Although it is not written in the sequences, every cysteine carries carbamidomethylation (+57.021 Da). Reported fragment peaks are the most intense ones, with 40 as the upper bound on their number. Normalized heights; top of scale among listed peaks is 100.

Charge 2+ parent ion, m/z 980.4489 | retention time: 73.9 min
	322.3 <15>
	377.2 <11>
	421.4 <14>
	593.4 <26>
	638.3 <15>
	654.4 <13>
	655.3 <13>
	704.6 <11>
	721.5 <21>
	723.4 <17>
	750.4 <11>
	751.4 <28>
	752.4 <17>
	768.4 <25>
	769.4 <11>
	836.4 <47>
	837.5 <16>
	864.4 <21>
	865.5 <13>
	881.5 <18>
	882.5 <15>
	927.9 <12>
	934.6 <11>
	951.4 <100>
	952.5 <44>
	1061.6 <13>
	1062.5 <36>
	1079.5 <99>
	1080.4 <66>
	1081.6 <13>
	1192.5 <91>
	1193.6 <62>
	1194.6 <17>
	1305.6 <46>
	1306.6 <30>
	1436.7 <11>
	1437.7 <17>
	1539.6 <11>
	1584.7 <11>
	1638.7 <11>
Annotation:
951.4,y8
1079.5,y9
1192.5,y10
1080.4,y9 13C
1193.6,y10 13C
836.4,y7
1305.6,y11
952.5,y8 13C
1062.5,y9-NH3
1306.6,y11 13C
751.4,b6-NH3
593.4,y5
768.4,b6
721.5,y6
864.4,b7-NH3
881.5,b7
752.4,b6-NH3 13C
837.5,y7 13C
322.3,y2
638.3,b5-NH3
421.4,y3
1061.6,y9-H2O
655.3,b5
865.5,b7-NH3 13C
377.2,b3
1436.7,y12
1638.7,b14
769.4,b6 13C
750.4,b6-H2O
1539.6,b13
Possible peptides:
1) NDFFMLLQDDQGDVFR (near certain)
Mods: none
Calculated mass: 1958.8833 Da
Precursor mass error: -0.0 ppm
Matched intensity: 87%
From protein: Uncharacterized protein (TCDM_08797, V5BBG5)
Position in protein: 501-516
Organism: Trypanosoma cruzi
Residues the ladder does not order: N1-F3, G12-D13, F15-R16

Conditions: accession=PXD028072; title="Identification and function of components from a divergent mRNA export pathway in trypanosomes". The sample analysed here came from Trypanosoma cruzi Dm28c. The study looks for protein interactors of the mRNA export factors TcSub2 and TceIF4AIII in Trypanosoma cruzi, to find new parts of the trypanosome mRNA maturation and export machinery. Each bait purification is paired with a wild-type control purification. Sample details: strain: Dm28c; treatment: pull-down bait TcSub2. The sample was digested using trypsin. Instrument for these spectra: LTQ Orbitrap XL ETD. Fragment masses are of low resolution, good to about 0.5 m/z.